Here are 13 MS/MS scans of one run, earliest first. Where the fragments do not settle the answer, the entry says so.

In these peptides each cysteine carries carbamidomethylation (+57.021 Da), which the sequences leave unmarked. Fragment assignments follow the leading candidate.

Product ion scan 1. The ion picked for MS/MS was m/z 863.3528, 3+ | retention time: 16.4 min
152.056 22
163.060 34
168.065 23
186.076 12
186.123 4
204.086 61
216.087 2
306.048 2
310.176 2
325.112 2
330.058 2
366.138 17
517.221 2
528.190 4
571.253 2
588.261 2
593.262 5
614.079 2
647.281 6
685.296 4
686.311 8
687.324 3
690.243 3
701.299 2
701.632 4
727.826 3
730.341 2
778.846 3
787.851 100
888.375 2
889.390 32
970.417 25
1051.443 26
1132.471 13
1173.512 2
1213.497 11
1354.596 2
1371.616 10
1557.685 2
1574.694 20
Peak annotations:
787.85 Y1++
204.09 ox HexNAc
889.39 Y2++
1051.44 Y4++
168.07 ox HexNAc-2H2O
1574.69 Y1
366.14 ox HexHexNAc
1132.47 Y5++
186.08 ox HexNAc-H2O
1371.62 Y0
686.31 Y0++
647.28 Y3+++
593.26 Y2+++
685.30 y5
528.19 ox Hex2HexNAc
186.12 int(GK)
701.63 Y4+++ isotope
687.32 b7
517.22 b5
310.18 y2
571.25 y4
588.26 b6
701.30 Y4+++
Suggested sequence: DTGKDAVN[Glycan:HexNAc2Hex5]CTYK
How sure: strong, 90%

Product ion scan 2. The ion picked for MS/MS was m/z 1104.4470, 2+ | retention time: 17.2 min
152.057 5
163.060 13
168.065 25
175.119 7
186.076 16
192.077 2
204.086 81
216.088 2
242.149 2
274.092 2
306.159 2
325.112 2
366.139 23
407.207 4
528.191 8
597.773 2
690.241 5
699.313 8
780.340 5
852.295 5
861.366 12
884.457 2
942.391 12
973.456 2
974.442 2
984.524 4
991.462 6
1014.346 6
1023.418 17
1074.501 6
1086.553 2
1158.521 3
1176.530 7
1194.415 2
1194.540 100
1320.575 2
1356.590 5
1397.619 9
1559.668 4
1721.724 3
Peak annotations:
1194.54 Y1
204.09 ox HexNAc
168.07 ox HexNAc-2H2O
366.14 ox HexHexNAc
186.08 ox HexNAc-H2O
942.39 Y5++
861.37 Y4++
1397.62 Y2
699.31 Y2++
528.19 ox Hex2HexNAc
175.12 y1
991.46 Y0
780.34 Y3++
1559.67 Y3
407.21 y3
1721.72 Y4
597.77 Y1++
306.16 y2
Suggested sequence: ENNN[Glycan:HexNAc2Hex5]ITMR
How sure: strong, 90%

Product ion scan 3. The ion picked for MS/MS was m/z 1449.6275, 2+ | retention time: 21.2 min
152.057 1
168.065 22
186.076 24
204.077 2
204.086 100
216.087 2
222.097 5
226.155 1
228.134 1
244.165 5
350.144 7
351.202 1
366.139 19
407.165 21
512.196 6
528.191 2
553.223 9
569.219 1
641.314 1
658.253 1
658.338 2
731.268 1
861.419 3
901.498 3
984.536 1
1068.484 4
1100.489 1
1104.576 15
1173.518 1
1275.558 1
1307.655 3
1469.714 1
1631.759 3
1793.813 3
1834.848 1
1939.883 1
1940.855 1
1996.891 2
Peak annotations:
204.09 ox HexNAc
186.08 ox HexNAc-H2O
168.07 ox HexNAc-2H2O
366.14 ox HexHexNAc
1104.58 Y1
512.20 ox HexHexNAcFuc
244.17 y2
901.50 Y0
1631.76 Y4
1793.81 Y5
1307.66 Y2
658.34 b6
528.19 ox Hex2HexNAc
228.13 b2
1469.71 Y3
641.31 b6-NH3
226.16 y2-H2O
Suggested sequence: LNLTTDPK carrying about 1997 Da of N-glycan of unsettled composition
How sure: strong, 90%

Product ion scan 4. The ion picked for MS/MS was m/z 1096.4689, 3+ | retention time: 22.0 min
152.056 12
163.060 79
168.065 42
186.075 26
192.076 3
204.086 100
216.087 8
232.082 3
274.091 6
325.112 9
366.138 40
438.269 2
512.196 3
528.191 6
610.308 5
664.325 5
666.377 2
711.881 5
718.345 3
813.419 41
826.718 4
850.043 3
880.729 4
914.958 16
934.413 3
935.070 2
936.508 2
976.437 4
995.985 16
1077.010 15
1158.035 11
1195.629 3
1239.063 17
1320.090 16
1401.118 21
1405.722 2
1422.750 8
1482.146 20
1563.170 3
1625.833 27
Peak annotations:
204.09 ox HexNAc
168.07 ox HexNAc-2H2O
813.42 Y1++
366.14 ox HexHexNAc
1625.83 Y1
186.08 ox HexNAc-H2O
995.99 Y3++
914.96 Y2++
1077.01 Y4++
1158.04 Y5++
1422.75 Y0
528.19 ox Hex2HexNAc
664.33 Y3+++
711.88 Y0++
610.31 Y2+++
718.35 Y4+++
1195.63 y11
936.51 y8
666.38 y5
438.27 y3
Suggested sequence: LNTSAGNVDIYKK with an N-glycan of about 1865 Da, composition not settled
How sure: strong, 90%

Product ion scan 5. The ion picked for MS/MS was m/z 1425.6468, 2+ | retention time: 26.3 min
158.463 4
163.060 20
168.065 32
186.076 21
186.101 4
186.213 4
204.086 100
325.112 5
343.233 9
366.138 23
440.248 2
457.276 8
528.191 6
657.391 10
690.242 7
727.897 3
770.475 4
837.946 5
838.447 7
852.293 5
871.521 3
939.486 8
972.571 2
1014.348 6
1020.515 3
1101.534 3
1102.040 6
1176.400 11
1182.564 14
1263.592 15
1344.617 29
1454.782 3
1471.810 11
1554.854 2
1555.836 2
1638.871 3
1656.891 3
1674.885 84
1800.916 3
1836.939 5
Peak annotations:
204.09 ox HexNAc
1674.89 Y1
168.07 ox HexNAc-2H2O
366.14 ox HexHexNAc
186.08 ox HexNAc-H2O
1182.56 Y5++
1471.81 Y0
657.39 y6
343.23 y3
457.28 y4
939.49 Y2++
838.45 Y1++ isotope
1102.04 Y4++ isotope
528.19 ox Hex2HexNAc
837.95 Y1++
770.48 y7
1101.53 Y4++
871.52 y8
1020.52 Y3++
440.25 y4-NH3
972.57 y9
Suggested sequence: LSQGN[Glycan:HexNAc2Hex6]TTLSINPVK
How sure: strong, 90%

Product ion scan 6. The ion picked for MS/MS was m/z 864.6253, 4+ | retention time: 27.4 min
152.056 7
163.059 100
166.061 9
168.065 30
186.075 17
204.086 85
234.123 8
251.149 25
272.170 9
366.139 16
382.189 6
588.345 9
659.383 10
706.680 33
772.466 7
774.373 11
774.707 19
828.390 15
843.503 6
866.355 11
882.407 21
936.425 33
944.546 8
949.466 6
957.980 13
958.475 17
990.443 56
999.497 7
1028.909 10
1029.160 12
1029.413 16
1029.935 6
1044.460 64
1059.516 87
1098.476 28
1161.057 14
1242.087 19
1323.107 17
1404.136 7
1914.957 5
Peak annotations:
1059.52 Y1++
204.09 ox HexNAc
936.43 Y5+++
706.68 Y1+++
168.07 ox HexNAc-2H2O
251.15 b2
882.41 Y4+++
774.71 Y2+++ isotope
1242.09 Y3++
958.48 Y0++ isotope
186.08 ox HexNAc-H2O
1323.11 Y4++
366.14 ox HexHexNAc
828.39 Y3+++
1161.06 Y2++
957.98 Y0++
774.37 Y2+++
659.38 y6
588.35 y5
272.17 y2
944.55 y9
772.47 y7
1404.14 Y5++
382.19 b3
843.50 y8
1914.96 Y0
Suggested sequence: IHMDCSN[Glycan:HexNAc2Hex7]LTALATSKPR
How sure: strong, 90%

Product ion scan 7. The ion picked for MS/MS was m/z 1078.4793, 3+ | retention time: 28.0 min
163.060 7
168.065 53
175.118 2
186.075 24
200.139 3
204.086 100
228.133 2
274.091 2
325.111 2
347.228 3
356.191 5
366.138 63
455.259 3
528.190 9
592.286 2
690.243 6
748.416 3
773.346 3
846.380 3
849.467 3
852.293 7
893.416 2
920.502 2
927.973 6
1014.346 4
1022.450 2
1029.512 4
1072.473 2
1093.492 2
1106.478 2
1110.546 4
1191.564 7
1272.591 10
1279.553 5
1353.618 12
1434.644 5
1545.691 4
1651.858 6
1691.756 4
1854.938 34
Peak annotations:
204.09 ox HexNAc
366.14 ox HexHexNAc
168.07 ox HexNAc-2H2O
1854.94 Y1
186.08 ox HexNAc-H2O
1272.59 Y5++
528.19 ox Hex2HexNAc
1191.56 Y4++
927.97 Y1++
1651.86 Y0
356.19 b3
1029.51 Y2++
1110.55 Y3++
455.26 b4
849.47 y8
347.23 y3
748.42 y7
200.14 a2
228.13 b2
920.50 y9
Suggested sequence: NLQVYN[Glycan:HexNAc3Hex6]ATSNSLTVK
How sure: strong, 90%

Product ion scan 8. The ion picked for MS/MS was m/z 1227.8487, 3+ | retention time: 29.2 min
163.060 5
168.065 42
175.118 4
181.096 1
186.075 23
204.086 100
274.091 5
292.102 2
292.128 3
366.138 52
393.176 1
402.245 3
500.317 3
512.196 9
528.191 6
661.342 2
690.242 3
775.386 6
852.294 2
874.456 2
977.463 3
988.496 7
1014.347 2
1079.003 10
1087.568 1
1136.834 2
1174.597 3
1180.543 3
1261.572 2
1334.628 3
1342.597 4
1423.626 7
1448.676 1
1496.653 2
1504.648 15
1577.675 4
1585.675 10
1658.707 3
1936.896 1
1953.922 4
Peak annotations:
204.09 ox HexNAc
366.14 ox HexHexNAc
168.07 ox HexNAc-2H2O
186.08 ox HexNAc-H2O
1079.00 Y1++
512.20 ox HexHexNAcFuc
1423.63 Y5++
988.50 y8
775.39 y6
528.19 ox Hex2HexNAc
1953.92 Y0
1342.60 Y4++
175.12 y1
1334.63 y11
1174.60 y10
402.25 y3
292.13 b2
977.46 Y0++
1180.54 Y2++
1261.57 Y3++
874.46 y7
661.34 y5
1087.57 y9
1448.68 y12
393.18 b3
Suggested sequence: YQTLNCSVNVNCVNIR, glycosylated (about 1728 Da of glycan, composition uncertain)
How sure: strong, 90%

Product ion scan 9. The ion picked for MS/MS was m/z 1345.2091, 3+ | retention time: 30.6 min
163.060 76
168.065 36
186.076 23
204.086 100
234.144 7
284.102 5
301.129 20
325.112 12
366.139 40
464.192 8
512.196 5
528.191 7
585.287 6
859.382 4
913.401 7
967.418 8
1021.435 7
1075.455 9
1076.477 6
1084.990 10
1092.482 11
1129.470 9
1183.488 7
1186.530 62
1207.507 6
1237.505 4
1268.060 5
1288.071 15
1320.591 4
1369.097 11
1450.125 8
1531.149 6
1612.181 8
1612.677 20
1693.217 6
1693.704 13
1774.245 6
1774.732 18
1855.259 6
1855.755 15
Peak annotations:
204.09 ox HexNAc
1186.53 Y1++
366.14 ox HexHexNAc
168.07 ox HexNAc-2H2O
186.08 ox HexNAc-H2O
301.13 b2
1288.07 Y2++
1092.48 y10
1369.10 Y3++
1084.99 Y0++
1075.46 y10-NH3
1450.13 Y4++
464.19 b3
528.19 ox Hex2HexNAc
234.14 y2
585.29 y5
1531.15 Y5++
1207.51 y11
1320.59 y12
Suggested sequence: YHYNGTLLDGTSFDTSYSK, glycosylated (about 1865 Da of glycan, composition uncertain)
How sure: strong, 90%

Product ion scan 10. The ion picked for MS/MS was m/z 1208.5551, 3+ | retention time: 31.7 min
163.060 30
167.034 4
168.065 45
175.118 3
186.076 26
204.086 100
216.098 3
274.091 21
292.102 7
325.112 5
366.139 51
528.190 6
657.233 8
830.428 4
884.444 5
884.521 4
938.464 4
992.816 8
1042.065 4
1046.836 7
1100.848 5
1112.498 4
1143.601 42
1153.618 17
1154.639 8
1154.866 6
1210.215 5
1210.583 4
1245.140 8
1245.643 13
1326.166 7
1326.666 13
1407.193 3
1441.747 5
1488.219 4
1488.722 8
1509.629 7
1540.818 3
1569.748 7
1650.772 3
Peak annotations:
204.09 ox HexNAc
366.14 ox HexHexNAc
168.07 ox HexNAc-2H2O
1143.60 Y1++
186.08 ox HexNAc-H2O
1153.62 y11
1245.64 Y2++ isotope
1326.67 Y3++ isotope
1488.72 Y5++ isotope
1245.14 Y2++
1326.17 Y3++
528.19 ox Hex2HexNAc
884.44 Y3+++
1441.75 b13
884.52 y8
938.46 Y4+++
830.43 Y2+++
1042.07 Y0++
1488.22 Y5++
216.10 b2
1540.82 y14
1407.19 Y4++
175.12 y1
Suggested sequence: TNITLVCKPGDLESAPVLR plus an N-glycan near 1541 Da; its composition is open
How sure: strong, 90%

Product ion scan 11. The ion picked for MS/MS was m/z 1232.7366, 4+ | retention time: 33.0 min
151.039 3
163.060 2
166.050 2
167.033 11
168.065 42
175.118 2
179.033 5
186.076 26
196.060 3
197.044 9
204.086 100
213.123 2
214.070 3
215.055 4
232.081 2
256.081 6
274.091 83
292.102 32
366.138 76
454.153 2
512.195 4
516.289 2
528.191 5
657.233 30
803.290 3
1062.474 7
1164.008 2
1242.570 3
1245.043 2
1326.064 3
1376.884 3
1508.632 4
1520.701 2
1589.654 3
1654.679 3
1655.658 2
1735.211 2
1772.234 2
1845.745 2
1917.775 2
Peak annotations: none
Suggested sequence: unassigned

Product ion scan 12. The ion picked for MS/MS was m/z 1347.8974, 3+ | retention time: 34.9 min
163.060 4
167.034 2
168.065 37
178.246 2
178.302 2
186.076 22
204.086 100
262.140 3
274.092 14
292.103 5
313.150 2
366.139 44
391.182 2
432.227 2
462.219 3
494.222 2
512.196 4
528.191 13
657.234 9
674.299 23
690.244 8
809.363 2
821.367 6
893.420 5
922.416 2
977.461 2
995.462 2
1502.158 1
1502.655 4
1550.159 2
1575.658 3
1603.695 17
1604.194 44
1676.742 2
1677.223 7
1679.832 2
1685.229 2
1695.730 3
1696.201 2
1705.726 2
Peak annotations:
204.09 ox HexNAc
366.14 ox HexHexNAc
1604.19 Y1++ isotope
168.07 ox HexNAc-2H2O
674.30 y6
186.08 ox HexNAc-H2O
1603.70 Y1++
528.19 ox Hex2HexNAc
821.37 y7
1502.66 Y0++ isotope
512.20 ox HexHexNAcFuc
462.22 y4
262.14 y2
1676.74 b16-H2O
977.46 b10-H2O
313.15 b4-H2O
922.42 y8
995.46 b10
809.36 b8
494.22 b5
391.18 y3
1502.16 Y0++
Suggested sequence: AASTYSIDSVSFSYNTGDNTTFPDAEDK, glycosylated (about 1038 Da of glycan, composition uncertain)
How sure: strong, 90%

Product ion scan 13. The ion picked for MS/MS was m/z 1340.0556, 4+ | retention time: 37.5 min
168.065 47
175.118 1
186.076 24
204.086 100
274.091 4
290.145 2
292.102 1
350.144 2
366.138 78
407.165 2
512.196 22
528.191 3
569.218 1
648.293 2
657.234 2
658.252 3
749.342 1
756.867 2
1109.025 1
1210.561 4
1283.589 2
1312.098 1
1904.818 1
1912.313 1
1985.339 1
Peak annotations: none
Suggested sequence: unknown

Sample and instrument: Protease: trypsin. Fragmentation was carried out by HCD.